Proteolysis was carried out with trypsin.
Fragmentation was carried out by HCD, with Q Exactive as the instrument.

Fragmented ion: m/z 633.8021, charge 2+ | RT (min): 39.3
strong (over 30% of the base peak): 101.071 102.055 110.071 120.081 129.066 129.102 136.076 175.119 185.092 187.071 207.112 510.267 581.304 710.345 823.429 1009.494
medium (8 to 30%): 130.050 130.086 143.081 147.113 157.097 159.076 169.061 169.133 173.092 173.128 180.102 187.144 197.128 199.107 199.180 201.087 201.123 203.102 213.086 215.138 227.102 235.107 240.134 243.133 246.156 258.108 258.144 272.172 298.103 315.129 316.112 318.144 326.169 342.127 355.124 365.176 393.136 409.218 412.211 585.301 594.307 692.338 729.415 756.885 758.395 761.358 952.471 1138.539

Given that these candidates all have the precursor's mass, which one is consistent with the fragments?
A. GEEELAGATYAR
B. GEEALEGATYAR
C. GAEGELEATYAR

C, GAEGELEATYAR. b and y ions that find a matching peak: 7 for A, 7 for B and 13 for C.

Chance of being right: 99%
Annotated peaks: {"y6": 710.345, "y7": 823.429, "y5": 581.304, "immonium E": 102.055, "immonium Y": 136.076, "y9": 1009.494, "b2": 129.066, "a2": 101.071, "y1": 175.119, "internal EG": 187.071, "y4": 510.267, "internal YA-CO": 207.112, "internal YA": 235.107, "y8": 952.471, "internal AE": 201.087, "internal EGE-H2O": 298.103, "b3": 258.108, "y3": 409.218, "internal EL": 243.133, "y2": 246.156, "internal AT": 173.092, "y10": 1138.539, "internal EGE": 316.112, "internal EG-H2O": 169.061, "internal EL-CO": 215.138, "y6-H2O": 692.338, "internal EG-CO": 159.076, "b4": 315.129}